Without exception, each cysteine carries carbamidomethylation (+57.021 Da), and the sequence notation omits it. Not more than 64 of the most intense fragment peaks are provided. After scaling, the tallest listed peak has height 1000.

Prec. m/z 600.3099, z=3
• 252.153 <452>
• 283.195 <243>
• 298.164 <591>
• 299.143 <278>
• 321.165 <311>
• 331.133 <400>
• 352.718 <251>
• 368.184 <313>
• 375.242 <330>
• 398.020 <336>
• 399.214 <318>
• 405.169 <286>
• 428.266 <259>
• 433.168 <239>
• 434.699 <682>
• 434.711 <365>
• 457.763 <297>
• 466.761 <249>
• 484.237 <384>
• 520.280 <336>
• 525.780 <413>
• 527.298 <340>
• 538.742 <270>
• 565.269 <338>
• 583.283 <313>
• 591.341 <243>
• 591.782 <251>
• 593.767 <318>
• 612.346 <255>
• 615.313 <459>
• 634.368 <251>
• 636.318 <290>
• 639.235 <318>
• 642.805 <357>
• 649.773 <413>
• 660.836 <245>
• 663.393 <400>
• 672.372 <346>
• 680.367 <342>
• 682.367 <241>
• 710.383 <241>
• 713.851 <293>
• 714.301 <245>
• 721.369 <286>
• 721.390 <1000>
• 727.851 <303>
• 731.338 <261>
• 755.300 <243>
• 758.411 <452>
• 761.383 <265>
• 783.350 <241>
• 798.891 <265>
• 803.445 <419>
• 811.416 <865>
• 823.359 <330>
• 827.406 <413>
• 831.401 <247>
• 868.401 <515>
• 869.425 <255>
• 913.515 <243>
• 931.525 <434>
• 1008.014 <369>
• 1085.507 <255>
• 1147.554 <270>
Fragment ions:
- y6, 634.368
- y7 +S, 721.390
- y9 +PI, 931.525
- b7, 868.401
- b7(2+), 434.699
- b10(2+) +PIS, 583.283
- y5-NH3, 520.280
- y9-H2O, 913.515
- y14-NH3(2+), 758.411
- b6-H2O(2+), 368.184
- b10-H2O, 1147.554
- internal-PISPYG, 615.313
Peptide call: HENMKLDPISPYGVAK, 60%
Observed mass: 1797.908 Da

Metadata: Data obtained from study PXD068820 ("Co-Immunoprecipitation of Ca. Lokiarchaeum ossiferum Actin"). Species of origin: Candidatus Lokiarchaeum ossiferum. Enzymatic digestion was performed using trypsin. Instrument = timsTOF HT.